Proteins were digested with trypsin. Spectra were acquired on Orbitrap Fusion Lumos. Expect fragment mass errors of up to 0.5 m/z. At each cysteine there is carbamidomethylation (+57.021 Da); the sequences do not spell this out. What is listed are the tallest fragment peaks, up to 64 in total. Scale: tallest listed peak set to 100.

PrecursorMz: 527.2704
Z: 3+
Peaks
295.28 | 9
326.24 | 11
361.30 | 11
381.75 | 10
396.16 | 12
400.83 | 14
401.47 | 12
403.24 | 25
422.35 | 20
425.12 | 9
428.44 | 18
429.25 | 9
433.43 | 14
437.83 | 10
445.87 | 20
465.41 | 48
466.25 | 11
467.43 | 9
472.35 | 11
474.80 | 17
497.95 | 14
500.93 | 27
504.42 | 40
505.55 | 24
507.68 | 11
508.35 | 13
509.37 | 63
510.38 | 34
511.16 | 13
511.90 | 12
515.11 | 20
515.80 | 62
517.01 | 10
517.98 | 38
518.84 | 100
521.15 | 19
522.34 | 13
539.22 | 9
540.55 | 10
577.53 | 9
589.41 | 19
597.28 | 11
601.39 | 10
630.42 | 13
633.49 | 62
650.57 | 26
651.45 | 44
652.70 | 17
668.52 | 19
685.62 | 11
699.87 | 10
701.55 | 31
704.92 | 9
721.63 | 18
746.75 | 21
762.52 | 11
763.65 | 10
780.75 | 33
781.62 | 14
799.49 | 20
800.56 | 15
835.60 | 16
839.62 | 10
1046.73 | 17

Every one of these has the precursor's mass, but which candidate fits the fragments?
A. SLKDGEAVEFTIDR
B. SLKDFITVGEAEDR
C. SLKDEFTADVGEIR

Answer: A

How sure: 0.99
Fragment matches: 465.41: b9(2+) | 651.45: y5 | 504.42: y4 | 780.75: y6 | 701.55: b7 | 403.24: y3 | 589.41: b11(2+) | 781.62: y6 isotope | 400.83: b8(2+) | 630.42: b6 | 762.52: y6-H2O | 540.55: y9(2+) | 539.22: b10(2+)